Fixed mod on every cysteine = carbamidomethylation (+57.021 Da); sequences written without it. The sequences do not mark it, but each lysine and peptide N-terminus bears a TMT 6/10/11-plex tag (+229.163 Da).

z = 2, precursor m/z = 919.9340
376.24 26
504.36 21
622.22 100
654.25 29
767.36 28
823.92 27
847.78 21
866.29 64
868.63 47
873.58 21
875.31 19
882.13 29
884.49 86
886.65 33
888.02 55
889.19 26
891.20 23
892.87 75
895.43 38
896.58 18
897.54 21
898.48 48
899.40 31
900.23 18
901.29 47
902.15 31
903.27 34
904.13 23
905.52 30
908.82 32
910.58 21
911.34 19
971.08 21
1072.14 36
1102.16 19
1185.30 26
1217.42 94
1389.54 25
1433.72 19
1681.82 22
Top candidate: GYGFITFSDSECAR, confident
Modified residues: only the fixed ones
Chemical formula: C78[13C]4H120N19[15N]O26S
Calculated mass: 1837.8508 Da
Mass error: +1.4 ppm
Intensity explained: 30%
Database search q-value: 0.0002
Protein match: Probable RNA-binding protein 23 (RBM23, Q86U06)
Observed mass: 1837.853 Da
Ions assigned:
622.22,y_5
971.08,y_8
1072.14,y_9
1185.30,y_10
1389.54,y_12
654.25,b_4
767.36,b_5
868.63,b_6
1217.42,b_9
1433.72,b_11

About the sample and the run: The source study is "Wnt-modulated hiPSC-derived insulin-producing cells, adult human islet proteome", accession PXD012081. The sample material stems from Homo sapiens. Proteolysis was carried out with trypsin. The fragmentation method was CID, and the measurements were made on Orbitrap Fusion. Expect fragment mass errors of up to 0.5 m/z.